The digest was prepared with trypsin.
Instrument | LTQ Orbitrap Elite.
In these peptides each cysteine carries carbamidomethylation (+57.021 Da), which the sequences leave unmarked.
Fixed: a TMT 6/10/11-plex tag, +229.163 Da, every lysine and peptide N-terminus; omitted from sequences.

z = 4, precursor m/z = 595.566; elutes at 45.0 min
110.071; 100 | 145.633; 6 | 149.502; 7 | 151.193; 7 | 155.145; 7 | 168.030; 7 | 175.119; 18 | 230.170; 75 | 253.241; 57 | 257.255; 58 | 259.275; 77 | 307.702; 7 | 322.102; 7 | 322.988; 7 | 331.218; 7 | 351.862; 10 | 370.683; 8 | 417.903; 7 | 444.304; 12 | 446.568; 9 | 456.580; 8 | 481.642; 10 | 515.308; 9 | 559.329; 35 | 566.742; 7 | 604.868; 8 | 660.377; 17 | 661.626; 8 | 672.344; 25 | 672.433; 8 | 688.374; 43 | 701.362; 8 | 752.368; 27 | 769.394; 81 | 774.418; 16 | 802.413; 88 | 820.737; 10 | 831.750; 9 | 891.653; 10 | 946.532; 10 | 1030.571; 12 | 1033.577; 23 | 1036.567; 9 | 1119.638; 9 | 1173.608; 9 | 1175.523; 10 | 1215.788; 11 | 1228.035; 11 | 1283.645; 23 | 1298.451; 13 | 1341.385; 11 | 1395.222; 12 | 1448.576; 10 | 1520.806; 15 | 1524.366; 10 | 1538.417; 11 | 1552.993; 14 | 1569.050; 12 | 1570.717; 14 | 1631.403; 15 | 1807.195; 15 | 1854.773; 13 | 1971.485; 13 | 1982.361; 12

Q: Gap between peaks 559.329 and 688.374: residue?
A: The distance between the peaks is 129.045, which fits the residue mass of glutamate (E), 129.043.

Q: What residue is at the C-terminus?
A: That is arginine (R).

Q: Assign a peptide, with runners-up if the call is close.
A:
  TLDENHNAEKPPNQSAR	0.99

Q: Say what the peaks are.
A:
| m/z | ion |
|---|---|
| 110.071 | Imm-H |
| 175.119 | y(1) |
| 230.170 | intact tag |
| 331.218 | b(1) |
| 444.304 | b(2) |
| 559.329 | b(3) |
| 660.377 | a(4) |
| 672.344 | y(6) |
| 688.374 | b(4) |
| 752.368 | y(7)-17 |
| 769.394 | y(7) |
| 774.418 | a(5) |
| 802.413 | b(5) |

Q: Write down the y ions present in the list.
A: y1, y6 and y7.

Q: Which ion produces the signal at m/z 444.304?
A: The peak at m/z 444.304 is assigned to b(2), which represents the first 2 residues (TL), charge 1+.

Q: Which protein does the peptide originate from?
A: F-box protein 20 (MGAL_10B014322, A0A8B6FPV5), residues 123 to 139 (not unique: other genes encoding it, 1).

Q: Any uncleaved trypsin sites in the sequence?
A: No, none.